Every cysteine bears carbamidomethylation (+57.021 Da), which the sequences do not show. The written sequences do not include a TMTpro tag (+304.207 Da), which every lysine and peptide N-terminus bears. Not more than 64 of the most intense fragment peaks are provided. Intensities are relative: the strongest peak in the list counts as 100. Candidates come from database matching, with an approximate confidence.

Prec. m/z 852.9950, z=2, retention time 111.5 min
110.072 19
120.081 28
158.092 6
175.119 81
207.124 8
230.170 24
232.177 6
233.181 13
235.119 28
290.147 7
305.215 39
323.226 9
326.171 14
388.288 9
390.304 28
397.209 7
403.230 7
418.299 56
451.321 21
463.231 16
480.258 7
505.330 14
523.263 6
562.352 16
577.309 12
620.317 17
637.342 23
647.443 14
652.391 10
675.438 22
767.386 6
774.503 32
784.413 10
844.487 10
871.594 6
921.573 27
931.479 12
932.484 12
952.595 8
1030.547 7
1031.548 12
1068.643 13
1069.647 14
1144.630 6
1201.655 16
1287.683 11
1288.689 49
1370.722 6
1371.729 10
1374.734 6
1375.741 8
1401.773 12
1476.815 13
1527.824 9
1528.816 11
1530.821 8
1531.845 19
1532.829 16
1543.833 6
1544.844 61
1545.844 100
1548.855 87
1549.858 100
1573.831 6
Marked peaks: y1 = 175.119, y2 = 290.147, y3 = 403.230, y5 = 637.342, y6 = 784.413, y7 = 931.479, y8 = 1030.547, y11 = 1287.683, b1 = 418.299, b2 = 505.330, b3 = 562.352, b4 = 675.438, b5 = 774.503, b6 = 921.573, b7 = 1068.643, y1-NH3 = 158.092, y4-NH3 = 523.263, y5-NH3 = 620.317, y6-NH3 = 767.386, a1 = 390.304, a4 = 647.443, p-NH3(2+) = 844.487, int(PHLD) = 463.231, H immonium = 110.072, F immonium = 120.081, tag ion = 305.215, y7+i = 932.484, b7+i = 1069.647
Assignment: LSGLVFFPHLDR (firm, 99%)
Mods: only the fixed ones
Theoretical neutral mass: 1703.9684 Da
Bonds covered: 10 of 11
Protein: Nuclease EXOG, mitochondrial (EXOG, Q9Y2C4)
Residues: 275-286
Species: Homo sapiens

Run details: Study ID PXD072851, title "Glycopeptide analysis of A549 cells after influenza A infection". Conditions of this sample: organism: Homo sapiens; influenza A virus; strain: A549; material: cells; fraction: F14. Digestion was done with trypsin. The fragmentation method was HCD.